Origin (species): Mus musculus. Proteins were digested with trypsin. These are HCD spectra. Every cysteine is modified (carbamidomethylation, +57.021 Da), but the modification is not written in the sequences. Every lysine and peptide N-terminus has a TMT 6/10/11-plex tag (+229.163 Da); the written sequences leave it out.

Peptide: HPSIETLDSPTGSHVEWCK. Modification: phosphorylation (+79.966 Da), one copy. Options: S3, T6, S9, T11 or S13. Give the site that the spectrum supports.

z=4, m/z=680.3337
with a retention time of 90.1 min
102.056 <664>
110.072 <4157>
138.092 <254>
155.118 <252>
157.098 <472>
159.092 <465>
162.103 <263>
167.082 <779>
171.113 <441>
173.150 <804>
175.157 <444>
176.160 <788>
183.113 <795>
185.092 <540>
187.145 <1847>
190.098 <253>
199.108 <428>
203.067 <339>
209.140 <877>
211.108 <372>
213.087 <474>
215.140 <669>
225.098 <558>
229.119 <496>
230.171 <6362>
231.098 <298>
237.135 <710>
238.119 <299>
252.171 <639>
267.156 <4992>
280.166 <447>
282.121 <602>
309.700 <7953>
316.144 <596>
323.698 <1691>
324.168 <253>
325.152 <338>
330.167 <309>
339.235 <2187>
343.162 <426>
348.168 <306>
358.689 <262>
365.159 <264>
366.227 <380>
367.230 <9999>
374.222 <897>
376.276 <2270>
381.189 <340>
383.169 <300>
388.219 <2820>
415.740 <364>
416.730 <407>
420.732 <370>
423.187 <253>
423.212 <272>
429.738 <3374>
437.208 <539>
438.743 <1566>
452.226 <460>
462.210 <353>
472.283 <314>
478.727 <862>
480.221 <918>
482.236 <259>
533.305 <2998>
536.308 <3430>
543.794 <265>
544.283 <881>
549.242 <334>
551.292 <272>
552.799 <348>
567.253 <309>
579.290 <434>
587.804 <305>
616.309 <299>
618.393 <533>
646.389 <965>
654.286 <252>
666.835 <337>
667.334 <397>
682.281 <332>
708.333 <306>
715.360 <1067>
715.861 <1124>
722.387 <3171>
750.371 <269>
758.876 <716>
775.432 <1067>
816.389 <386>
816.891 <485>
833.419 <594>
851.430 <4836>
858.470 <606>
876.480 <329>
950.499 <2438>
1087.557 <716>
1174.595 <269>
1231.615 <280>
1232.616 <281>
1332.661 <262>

With the modification at S3, the peptide reads HPS(+79.97)IETLDSPTGSHVEWCK. S3 fits b3++ at 316.144 and b5++ at 437.208; the alternative, T6, fails to. Judged by b3++ at 316.144, b5++ at 437.208 and y11++ at 758.876, the fit is to S3 and not to S9. Judged by b3++ at 316.144, y10++ at 715.360 and y11++ at 758.876, the fit is to S3 and not to T11.

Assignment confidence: very high
What each peak is: 376.28 y1, 536.31 y2, 722.39 y3, 851.43 y4, 950.50 y5, 1174.60 y7, 587.80 y7++, 1231.62 y8, 616.31 y8++, 1332.66 y9, 666.84 y9++, 715.36 y10++, 758.88 y11++, 367.23 b1, 316.14 b3++, 437.21 b5++, 816.39 b13++, 833.42 y4-H2O, 579.29 y7-NH3++, 533.31 b3-H3PO4, 267.16 b3-H3PO4++, 646.39 b4-H3PO4, 323.70 b4-H3PO4++, 775.43 b5-H3PO4, 388.22 b5-H3PO4++, 876.48 b6-H3PO4, 438.74 b6-H3PO4++, 478.73 b6-H2O++, 552.80 b8-H3PO4++, 339.24 a1, 157.10 int(SP-CO), 167.08 int(SP-H2O), 171.11 int(PT-CO), 185.09 int(SP), 187.15 int(TL-CO), 199.11 int(PT), 203.07 int(DS), 209.14 int(HV-CO), 213.09 int(ET-H2O), 215.14 int(TL), 225.10 int(SH), 229.12 int(LD), 231.10 int(ET), 237.14 int(HV), 282.12 int(GSH), 324.17 int(SHV), 330.17 int(TLD), 343.16 int(SPTG), 381.19 int(GSHV), 383.17 int(TGSH), 480.22 int(PTGSH), 102.06 imm(E), 110.07 imm(H), 159.09 imm(W), 230.17 intact tag, 667.33 y9++ isotope, 715.86 y10++ isotope, 816.89 b13++ isotope, 1232.62 y8 isotope